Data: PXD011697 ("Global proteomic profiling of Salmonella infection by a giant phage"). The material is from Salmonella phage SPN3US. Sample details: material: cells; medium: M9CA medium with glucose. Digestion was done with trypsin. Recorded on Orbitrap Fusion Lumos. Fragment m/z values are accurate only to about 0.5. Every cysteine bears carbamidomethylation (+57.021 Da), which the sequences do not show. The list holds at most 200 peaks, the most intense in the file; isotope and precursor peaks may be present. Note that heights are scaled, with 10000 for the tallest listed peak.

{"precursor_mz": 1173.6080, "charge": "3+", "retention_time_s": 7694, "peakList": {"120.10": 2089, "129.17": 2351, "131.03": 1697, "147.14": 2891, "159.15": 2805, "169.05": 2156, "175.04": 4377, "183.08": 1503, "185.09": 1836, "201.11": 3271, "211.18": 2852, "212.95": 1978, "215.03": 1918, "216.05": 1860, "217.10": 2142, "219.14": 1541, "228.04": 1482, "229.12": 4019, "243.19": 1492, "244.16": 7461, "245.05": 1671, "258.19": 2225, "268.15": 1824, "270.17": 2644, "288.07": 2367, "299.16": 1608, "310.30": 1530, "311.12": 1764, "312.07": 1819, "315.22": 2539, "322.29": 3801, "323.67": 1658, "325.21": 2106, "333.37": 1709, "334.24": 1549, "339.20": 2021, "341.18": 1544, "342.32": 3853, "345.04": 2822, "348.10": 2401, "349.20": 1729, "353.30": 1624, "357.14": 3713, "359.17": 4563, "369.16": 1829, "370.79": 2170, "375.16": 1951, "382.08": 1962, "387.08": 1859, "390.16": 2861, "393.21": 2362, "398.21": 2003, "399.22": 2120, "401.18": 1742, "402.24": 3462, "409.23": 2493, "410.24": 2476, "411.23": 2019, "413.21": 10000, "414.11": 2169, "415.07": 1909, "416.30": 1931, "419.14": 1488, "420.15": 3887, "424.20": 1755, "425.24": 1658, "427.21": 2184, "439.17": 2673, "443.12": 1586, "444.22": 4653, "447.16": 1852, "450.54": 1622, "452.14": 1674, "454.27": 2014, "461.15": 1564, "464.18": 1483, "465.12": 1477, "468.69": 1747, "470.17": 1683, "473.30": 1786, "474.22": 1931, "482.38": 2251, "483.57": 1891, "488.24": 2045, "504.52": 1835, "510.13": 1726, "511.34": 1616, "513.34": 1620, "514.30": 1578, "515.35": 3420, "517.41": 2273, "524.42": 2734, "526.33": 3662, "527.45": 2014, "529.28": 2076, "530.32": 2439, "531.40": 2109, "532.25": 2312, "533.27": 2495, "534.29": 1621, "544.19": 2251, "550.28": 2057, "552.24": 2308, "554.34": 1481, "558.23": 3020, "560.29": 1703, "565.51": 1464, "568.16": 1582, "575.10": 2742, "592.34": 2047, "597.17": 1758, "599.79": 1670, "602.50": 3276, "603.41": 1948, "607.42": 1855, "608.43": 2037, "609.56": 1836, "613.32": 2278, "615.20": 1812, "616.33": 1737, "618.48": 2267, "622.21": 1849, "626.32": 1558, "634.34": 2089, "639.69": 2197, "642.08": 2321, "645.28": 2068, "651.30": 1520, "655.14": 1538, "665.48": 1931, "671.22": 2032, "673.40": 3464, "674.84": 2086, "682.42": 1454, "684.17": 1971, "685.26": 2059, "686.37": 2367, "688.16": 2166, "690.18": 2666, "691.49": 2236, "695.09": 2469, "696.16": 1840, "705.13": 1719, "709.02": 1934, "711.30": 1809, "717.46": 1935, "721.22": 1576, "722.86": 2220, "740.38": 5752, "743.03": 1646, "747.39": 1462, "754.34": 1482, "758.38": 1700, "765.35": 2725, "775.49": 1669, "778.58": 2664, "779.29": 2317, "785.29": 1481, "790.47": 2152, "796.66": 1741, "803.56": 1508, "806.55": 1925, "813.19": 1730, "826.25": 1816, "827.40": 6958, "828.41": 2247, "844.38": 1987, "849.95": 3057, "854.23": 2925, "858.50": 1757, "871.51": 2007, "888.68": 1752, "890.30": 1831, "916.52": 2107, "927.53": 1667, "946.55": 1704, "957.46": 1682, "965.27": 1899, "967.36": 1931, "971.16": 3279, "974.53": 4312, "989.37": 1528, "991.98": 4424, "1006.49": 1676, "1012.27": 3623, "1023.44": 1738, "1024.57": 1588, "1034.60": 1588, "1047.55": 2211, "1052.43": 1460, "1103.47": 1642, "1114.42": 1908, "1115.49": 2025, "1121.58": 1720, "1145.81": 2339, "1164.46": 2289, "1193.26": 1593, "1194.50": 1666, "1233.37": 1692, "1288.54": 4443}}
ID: LSM[Oxidation]NASEFIYGSLHLLDPILNAEFSPQGVALR
Estimated probability: 90%
PTMs: oxidation on M3 | Elemental formula: C159H248N40O48S | Theoretical neutral mass: 3517.7915 Da | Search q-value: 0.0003 | Observed mass: 3517.802 Da | Residues the ladder does not order: L1-S2, N4-A5, S6-G11, S12-L20, N21-A22, G28-V29
Matched peaks:
* 120.10 = imm F
* 175.04 = y1
* 183.08 = b2-H2O
* 201.11 = b2
* 270.17 = y2-H2O
* 288.07 = y2
* 322.29 = y6^2
* 341.18 = y3-H2O
* 348.10 = b3
* 359.17 = y3
* 515.35 = y5
* 533.27 = b5
* 740.38 = y7
* 827.40 = y8
* 828.41 = y8 M+1
* 974.53 = y9
* 1103.47 = y10
* 1145.81 = y21^2
* 1288.54 = y12